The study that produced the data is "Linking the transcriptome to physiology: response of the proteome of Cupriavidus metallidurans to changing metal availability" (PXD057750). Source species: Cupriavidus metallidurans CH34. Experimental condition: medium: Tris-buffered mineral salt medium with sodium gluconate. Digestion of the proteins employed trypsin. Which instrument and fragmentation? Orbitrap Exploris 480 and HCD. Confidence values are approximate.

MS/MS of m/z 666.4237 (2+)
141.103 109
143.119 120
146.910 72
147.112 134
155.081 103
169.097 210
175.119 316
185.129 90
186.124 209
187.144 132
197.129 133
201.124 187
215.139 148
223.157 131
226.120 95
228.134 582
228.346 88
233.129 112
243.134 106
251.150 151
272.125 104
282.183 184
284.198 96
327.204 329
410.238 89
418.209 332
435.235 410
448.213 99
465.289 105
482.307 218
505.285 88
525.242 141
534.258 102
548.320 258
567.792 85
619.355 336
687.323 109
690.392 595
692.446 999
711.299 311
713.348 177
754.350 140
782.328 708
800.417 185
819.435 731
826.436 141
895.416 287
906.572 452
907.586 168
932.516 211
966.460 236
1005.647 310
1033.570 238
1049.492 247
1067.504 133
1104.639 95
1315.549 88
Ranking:
1. LNVVTIPLPPLR	0.99
Modifications: none
Chemical formula: C63H110N16O15
Calculated mass: 1330.8337 Da
Explained intensity: 26%
Bonds covered: 6 of 11
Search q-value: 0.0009
Source protein: Response regulator of C4-dicarboxylate transportsystem (dctD, Q1LRW0)
Residues: 309-320
Organism: Cupriavidus metallidurans
Measured neutral mass: 1330.833 Da
Assignments: 175.119 y1+, 228.134 b2+, 327.204 b3+, 465.289 y4-NH3+, 482.307 y4+, 692.446 y6+, 906.572 y8+, 1005.647 y9+